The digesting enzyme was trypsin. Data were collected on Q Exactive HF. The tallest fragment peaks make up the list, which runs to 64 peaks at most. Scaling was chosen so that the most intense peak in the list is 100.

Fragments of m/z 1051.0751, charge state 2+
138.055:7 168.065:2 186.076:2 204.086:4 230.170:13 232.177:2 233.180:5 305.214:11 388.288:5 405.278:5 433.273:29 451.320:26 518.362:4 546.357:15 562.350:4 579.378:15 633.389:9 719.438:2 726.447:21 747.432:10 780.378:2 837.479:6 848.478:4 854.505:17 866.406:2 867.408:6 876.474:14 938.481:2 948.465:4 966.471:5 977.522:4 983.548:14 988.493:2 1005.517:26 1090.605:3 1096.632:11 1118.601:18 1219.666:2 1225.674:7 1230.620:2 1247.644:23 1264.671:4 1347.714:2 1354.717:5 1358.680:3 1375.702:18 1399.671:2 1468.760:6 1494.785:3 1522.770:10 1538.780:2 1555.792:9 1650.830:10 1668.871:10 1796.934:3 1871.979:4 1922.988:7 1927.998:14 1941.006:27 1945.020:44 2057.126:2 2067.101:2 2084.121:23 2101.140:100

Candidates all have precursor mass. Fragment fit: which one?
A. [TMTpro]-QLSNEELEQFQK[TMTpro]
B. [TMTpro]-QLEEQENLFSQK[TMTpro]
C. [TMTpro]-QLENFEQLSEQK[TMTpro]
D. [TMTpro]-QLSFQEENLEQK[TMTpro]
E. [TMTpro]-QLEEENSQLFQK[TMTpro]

A, namely [TMTpro]-QLSNEELEQFQK[TMTpro]. In terms of matched b and y ions, the counts are 22 for A, 8 for B, 8 for C, 10 for D and 10 for E.

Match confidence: secure
Fragment ions: 2101.140 precursor, 433.273 b1, 1005.517 b6, 451.320 y1, 1247.644 b8, 726.447 y3, 1375.702 b9, 1118.601 b7, 854.505 y4, 579.378 y2, 546.357 b2, 983.548 y5, 876.474 b5, 1096.632 y6, 305.214 cleaved tag, 1650.830 b11, 1522.770 b10, 1668.871 y11, 747.432 b4, 1555.792 y10, 633.389 b3, 1225.674 y7, 837.479 y4-NH3, 1468.760 y9, 405.278 a1, 1354.717 y8, 562.350 y2-NH3, 977.522 a6, 848.478 a5, 518.362 a2, 1090.605 a7, 1358.680 b9-NH3, 988.493 b6-NH3, 1230.620 b8-NH3, 1347.714 a9, 719.438 a4